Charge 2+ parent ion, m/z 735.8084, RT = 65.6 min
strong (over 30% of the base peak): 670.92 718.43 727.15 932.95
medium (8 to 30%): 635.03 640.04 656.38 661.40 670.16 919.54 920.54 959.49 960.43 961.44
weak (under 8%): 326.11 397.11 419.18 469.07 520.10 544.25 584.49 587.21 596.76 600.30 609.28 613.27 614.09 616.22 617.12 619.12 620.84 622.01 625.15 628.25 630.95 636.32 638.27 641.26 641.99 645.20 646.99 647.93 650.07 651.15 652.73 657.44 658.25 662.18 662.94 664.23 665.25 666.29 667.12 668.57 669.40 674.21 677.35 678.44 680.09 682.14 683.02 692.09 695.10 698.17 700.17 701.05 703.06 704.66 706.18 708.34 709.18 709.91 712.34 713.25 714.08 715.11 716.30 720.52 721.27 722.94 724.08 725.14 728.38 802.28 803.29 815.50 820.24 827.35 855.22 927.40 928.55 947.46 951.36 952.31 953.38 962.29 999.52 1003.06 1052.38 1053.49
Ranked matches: {"GDVFTC[+45.9877]SVM[+15.9949]HEAL": "98%"}
Molecular formula: C61H95N15O21S3
Theoretical neutral mass: 1469.5989 Da
Bonds covered: 6 of 12
Precursor neutral mass: 1469.602 Da
Stretches of unproven order: G1-F4, S7-V8, M9-E11
Annotated peaks: 616.22 -> y5, 802.28 -> y7, 951.36 -> y8, 1052.38 -> y9, 419.18 -> b4, 520.10 -> b5, 635.03 -> b11++, 670.16 -> b12++, 651.15 -> b6-H2O, 661.40 -> b12-H2O++, 727.15 -> parent-H2O++, 952.31 -> y8 isotope, 1053.49 -> y9 isotope

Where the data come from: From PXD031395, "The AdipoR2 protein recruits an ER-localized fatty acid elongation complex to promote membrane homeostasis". Species in the dataset: Caenorhabditis elegans and Homo sapiens. Sample details: material: whole worms; genotype: HA::PAQR-2 (endogenous tag); extract: anti-HA immunoprecipitate; method: Orbitrap Fusion, CID ion trap. The digestion used trypsin. The peptide ions were fragmented by CID. Fragment masses are of low resolution, good to about 0.5 m/z.